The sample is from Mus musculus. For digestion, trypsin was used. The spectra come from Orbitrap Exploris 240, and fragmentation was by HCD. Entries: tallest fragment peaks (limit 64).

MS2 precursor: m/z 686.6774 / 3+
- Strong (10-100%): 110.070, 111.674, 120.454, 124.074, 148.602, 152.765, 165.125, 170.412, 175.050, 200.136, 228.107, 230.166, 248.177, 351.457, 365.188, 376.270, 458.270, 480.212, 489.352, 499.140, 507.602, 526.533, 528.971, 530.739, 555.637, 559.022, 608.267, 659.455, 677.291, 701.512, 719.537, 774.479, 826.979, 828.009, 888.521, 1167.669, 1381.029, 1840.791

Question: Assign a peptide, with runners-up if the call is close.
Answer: NIHDQSM(ox)TNINDGLLK(tmt) [0.99]

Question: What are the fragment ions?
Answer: {"376.270": "y1", "489.352": "y2", "230.166": "whole tag", "659.455": "y4", "110.070": "H immonium", "200.136": "a2", "480.212": "b4", "608.267": "b5", "888.521": "y6", "774.479": "y5", "365.188": "b3", "677.291": "b6-H2O"}